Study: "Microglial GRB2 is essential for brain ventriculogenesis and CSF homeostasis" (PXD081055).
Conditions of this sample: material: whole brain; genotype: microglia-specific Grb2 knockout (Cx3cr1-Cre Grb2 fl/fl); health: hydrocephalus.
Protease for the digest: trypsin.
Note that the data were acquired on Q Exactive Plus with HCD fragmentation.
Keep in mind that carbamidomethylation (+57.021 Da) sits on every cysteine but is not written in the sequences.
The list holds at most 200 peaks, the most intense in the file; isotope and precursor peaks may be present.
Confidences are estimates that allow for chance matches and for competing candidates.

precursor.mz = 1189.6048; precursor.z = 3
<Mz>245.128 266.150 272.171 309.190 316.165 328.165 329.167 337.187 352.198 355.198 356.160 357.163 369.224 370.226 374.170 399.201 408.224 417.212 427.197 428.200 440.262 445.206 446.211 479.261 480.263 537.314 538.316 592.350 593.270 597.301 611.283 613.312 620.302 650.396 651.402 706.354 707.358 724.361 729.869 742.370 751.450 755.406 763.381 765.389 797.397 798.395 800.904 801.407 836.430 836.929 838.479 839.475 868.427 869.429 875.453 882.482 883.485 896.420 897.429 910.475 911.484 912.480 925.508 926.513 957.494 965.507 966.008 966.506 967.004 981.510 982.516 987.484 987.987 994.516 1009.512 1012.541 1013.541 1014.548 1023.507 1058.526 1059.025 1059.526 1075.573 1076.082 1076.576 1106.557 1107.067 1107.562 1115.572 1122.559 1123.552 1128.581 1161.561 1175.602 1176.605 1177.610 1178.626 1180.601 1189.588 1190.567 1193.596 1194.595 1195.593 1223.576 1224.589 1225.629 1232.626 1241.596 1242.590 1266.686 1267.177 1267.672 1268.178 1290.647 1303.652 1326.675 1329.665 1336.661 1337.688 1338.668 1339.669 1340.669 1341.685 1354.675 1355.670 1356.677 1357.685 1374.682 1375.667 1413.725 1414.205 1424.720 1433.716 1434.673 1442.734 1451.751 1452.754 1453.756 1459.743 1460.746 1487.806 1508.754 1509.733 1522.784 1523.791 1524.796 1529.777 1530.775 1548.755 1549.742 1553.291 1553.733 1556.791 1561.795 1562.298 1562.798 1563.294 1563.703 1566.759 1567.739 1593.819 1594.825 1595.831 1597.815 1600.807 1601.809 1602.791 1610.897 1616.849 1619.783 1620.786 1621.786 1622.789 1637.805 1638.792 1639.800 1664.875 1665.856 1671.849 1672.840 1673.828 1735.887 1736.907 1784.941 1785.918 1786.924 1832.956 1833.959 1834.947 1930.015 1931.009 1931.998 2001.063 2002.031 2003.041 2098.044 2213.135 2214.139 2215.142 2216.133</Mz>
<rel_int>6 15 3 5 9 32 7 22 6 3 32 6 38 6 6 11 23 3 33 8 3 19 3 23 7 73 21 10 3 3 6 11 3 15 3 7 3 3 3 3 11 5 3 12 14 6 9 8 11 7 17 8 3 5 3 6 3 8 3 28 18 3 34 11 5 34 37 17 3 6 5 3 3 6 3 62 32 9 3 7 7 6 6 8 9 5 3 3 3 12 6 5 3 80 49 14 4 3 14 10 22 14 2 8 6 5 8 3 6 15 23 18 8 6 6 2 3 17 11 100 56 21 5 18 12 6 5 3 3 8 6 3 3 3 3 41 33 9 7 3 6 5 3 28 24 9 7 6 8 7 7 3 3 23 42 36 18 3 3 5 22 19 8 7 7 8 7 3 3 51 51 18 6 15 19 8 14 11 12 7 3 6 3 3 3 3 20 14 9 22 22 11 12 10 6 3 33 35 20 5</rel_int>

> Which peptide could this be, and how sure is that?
{"EPFAPSLGSAFHLPDAPPAAAALYYSSSTLPAPPR": "near certain"}

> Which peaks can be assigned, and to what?
- int PF, 245.128
- int APP, 266.150
- y2, 272.171
- int PFA, 316.165
- int APPA, 337.187
- y3-NH3, 352.198
- int PSLG, 355.198
- b3-H2O, 356.160
- b3-H2O M+1, 357.163
- y3, 369.224
- y3 M+1, 370.226
- b3, 374.170
- int PPAAA, 408.224
- a4, 417.212
- b4-H2O, 427.197
- b4-H2O M+1, 428.200
- y4, 440.262
- b4, 445.206
- b4 M+1, 446.211
- int PPAAAA, 479.261
- int PPAAAA M+1, 480.263
- y5, 537.314
- y5 M+1, 538.316
- b6-H2O, 611.283
- y6, 650.396
- y6 M+1, 651.402
- b7-H2O, 724.361
- b7, 742.370
- y7, 751.450
- y8, 838.479
- y8 M+1, 839.475
- b9-H2O, 868.427
- y9, 925.508
- y9 M+1, 926.513
- y19^2+, 965.507
- y19^2+ M+1, 966.008
- y19^2+ M+2, 966.506
- y19^2+ M+3, 967.004
- b20^2+, 987.484
- b20^2+ M+1, 987.987
- y10-H2O, 994.516
- y10, 1012.541
- y10 M+1, 1013.541
- y10 M+2, 1014.548
- b22^2+, 1058.526
- b22^2+ M+1, 1059.025
- b22^2+ M+2, 1059.526
- y11, 1175.602
- y11 M+1, 1176.605
- y11 M+2, 1177.610
- b12-H2O, 1223.576
- b12-H2O M+1, 1224.589
- b12, 1241.596
- a13, 1326.675
- b13-H2O, 1336.661
- y12, 1338.668
- y12 M+1, 1339.669
- y12 M+2, 1340.669
- b13, 1354.675
- b13 M+1, 1355.670
- b13 M+2, 1356.677
- b13 M+3, 1357.685
- b14-H2O, 1433.716
- b14, 1451.751
- b14 M+1, 1452.754
- b14 M+2, 1453.756
- y14, 1522.784
- y14 M+1, 1523.791
- y14 M+2, 1524.796
- b15-H2O, 1548.755
- y31-NH3^2+, 1553.291
- y31^2+, 1561.795
- y31^2+ M+1, 1562.298
- y31^2+ M+2, 1562.798
- y31^2+ M+3, 1563.294
- b15, 1566.759
- y15, 1593.819
- y15 M+1, 1594.825
- y15 M+2, 1595.831
- b16-H2O, 1619.783
- b16-H2O M+1, 1620.786
- b16-H2O M+2, 1621.786
- b16-H2O M+3, 1622.789
- b16, 1637.805
- y16, 1664.875
- y17, 1735.887
- y18, 1832.956
- y18 M+1, 1833.959
- y18 M+2, 1834.947
- y19, 1930.015
- y19 M+1, 1931.009
- y19 M+2, 1931.998
- y20, 2001.063
- b22-H2O, 2098.044
- y22, 2213.135
- y22 M+1, 2214.139
- y22 M+2, 2215.142
- y22 M+3, 2216.133

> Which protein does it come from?
Catenin delta-2 (Ctnnd2, O35927), residues 227 to 261.

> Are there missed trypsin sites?
No site was missed.

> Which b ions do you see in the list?
b3, b4, b7, b12, b13, b14, b15, b16, b20 and b22.